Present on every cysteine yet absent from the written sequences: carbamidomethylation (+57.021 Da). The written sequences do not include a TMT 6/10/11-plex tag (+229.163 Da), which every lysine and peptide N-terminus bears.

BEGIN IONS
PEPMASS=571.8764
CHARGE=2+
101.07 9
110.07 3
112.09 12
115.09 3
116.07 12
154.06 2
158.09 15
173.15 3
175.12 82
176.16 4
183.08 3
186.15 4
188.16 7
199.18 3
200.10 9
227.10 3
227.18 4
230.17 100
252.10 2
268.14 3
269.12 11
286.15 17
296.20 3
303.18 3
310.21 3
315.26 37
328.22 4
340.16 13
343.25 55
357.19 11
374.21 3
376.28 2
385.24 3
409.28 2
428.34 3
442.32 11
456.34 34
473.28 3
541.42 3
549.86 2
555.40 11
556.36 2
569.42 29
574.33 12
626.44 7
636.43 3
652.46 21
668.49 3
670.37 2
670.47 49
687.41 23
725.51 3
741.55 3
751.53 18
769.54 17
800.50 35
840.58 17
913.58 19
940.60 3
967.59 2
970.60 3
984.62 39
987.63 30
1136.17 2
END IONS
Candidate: LILTVAQR
Estimated confidence: 99%
Could also be: none in contention
Chemical formula: C49[13C]4H96N13[15N]O13 | Monoisotopic mass: 1141.7386 Da | Mass error: -0.3 ppm | Source protein: Non-receptor tyrosine-protein kinase TYK2 (TYK2, P29597) | Protein's organism: Homo sapiens
Interpreted peaks: tag ion (230.17), y_1 (175.12), b_1 (343.25), b_4 (670.47), a_1 (315.26), y_7 (800.50), b_2 (456.34), b_3 (569.42), y_6 (687.41), b_4-H2O (652.46), b_5-H2O (751.53), b_5 (769.54), y_2-NH3 (286.15), b_6 (840.58), y_1-NH3 (158.09), imm(R-NH3) (112.09), y_5 (574.33), y_3-NH3 (357.19), imm(Q) (101.07), AQ internal (200.10), ILT internal (328.22), IL internal (227.18), ILT-H2O internal (310.21), LTVA internal (385.24), a_2 (428.34), y_2 (303.18), y_4 (473.28), a_3 (541.42), y_3 (374.21), IL-CO internal (199.18)

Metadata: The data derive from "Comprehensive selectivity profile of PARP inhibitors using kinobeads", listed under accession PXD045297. Source species: Homo sapiens. Recorded for this sample: material: lysate mix of HEK293, K-562, HepG2 cells and placenta; method: kinobeads pull-down, TMT labelled. Cleavage enzyme: trypsin.